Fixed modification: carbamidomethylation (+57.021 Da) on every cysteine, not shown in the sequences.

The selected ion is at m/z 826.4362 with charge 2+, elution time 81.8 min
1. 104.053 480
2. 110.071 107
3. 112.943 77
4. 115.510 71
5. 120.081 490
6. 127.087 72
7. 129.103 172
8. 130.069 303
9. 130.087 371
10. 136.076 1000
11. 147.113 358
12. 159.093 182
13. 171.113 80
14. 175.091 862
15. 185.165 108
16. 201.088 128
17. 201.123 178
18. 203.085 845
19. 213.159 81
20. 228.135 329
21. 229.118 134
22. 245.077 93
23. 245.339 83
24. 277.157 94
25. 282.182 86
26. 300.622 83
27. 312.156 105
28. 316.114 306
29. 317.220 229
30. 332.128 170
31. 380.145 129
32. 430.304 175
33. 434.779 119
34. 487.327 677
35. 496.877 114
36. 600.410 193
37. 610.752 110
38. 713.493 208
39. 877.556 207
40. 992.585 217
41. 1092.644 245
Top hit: MAEDLTDYLLGLGLK
Conf.: 0.99
Mods: none; Elemental formula: C74H122N16O24S; Calculated mass: 1650.8539 Da; Mass error: +2.4 ppm; Bond coverage: 8 of 14; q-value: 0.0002; Source protein: UvrABC system protein B (uvrB, A0A0B7GWA5); Order not fixed by the main ion series: M1-A2, D4-Y8, G13-L14
Fragment matches:
imm. M 104.053
y1-18 129.103
y1-17 130.087
imm. Y 136.076
y1 147.113
internal-LG 171.113
a2 175.091
internal-AE 201.088
internal-DL-28 201.123
b2 203.085
internal-GLG 228.135
internal-DL 229.118
internal-ED 245.077
internal-YL 277.157
internal-AED 316.114
y3 317.220
b3 332.128
internal-TDY 380.145
y4 430.304
y5 487.327
y6 600.410
y7 713.493

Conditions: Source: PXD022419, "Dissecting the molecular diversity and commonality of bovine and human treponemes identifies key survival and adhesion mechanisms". Recorded for this sample: material: cell pellet. Proteins were subjected to digestion with trypsin. Instrument of acquisition: Q Exactive.